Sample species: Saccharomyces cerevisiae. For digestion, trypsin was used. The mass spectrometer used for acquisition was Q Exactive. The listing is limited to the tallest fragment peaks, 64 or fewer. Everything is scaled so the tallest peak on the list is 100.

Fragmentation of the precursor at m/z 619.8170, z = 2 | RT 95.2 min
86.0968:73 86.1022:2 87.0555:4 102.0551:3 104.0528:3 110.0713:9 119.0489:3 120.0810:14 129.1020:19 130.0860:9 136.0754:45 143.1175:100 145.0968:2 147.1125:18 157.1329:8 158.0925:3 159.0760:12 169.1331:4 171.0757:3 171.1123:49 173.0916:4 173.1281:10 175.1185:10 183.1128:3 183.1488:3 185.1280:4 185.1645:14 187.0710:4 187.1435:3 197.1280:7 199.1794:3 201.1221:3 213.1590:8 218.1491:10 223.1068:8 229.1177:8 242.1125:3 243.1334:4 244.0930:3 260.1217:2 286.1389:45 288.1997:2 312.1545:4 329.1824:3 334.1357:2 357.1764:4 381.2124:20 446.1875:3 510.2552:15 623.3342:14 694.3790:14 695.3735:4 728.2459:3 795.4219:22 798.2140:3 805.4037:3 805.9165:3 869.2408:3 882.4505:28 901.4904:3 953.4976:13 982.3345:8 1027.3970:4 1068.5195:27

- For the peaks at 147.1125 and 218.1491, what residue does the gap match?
  The difference is 71.0366, which corresponds to alanine (A), residue mass 71.0371.

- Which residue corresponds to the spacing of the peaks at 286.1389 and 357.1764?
  The residue mass of alanine (A) is 71.0371, which matches the gap of 71.0375.

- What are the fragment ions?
  y1 (147.11), y2 (218.15), y3 (381.21), y4 (510.26), y5 (623.33), y6 (694.38), y7 (795.42), y8 (882.45), y9 (953.50), y10 (1068.52), b2 (171.11), b3 (286.14), b4 (357.18), y1-18 (129.10), y1-17 (130.09), y2-17 (201.12), a2 (143.12), a4 (329.18), int(TA-28) (145.10), int(AL-28) (157.13), int(AS) (159.08), int(TA) (173.09), int(AL) (185.13), int(DA) (187.07), int(LD) (229.12), int(AST-18) (242.11), int(LE) (243.13), int(AST) (260.12), immonium L/I (86.10), immonium E (102.06), immonium Y (136.08)

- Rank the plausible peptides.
  GLDASTALEYAK
Probability correct: 0.99

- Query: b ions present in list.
  b2, b3 and b4.